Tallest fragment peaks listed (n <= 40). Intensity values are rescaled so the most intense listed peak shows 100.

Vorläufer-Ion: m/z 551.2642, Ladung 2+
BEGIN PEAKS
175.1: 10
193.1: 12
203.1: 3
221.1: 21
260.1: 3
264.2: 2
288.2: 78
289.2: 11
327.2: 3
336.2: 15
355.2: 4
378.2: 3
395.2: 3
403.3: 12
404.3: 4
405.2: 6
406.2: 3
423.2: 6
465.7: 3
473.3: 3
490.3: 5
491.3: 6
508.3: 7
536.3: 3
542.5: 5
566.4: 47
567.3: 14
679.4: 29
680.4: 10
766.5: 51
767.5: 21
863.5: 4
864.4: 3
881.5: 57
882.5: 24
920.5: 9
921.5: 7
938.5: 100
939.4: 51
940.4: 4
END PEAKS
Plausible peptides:
1) YGDSLYDIR (confident)
Elemental formula: C49H72N12O17
Theoretical neutral mass: 1100.5138 Da
Precursor error: +0.0 ppm
Intensity explained: 91%
Cleavages seen: 8 of 8
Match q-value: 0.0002
Stretches of unproven order: none
Interpreted peaks:
mz,ion
175.1,y1
193.1,a2
203.1,b2-H2O
221.1,b2
288.2,y2
336.2,b3
395.2,a4
403.3,y3
404.3,y3 isotope
405.2,b4-H2O
423.2,b4
508.3,a5
536.3,b5
542.5,precursor-H2O 2+
566.4,y4
567.3,y4 isotope
679.4,y5
680.4,y5 isotope
766.5,y6
767.5,y6 isotope
863.5,y7-H2O
881.5,y7
882.5,y7 isotope
920.5,y8-H2O
938.5,y8
939.4,y8 isotope

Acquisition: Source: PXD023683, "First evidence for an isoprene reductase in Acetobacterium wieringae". Cleavage enzyme: trypsin. How were the spectra acquired? On Orbitrap Fusion Lumos, using HCD. Low-resolution MS/MS; allow 0.5 m/z on fragment masses.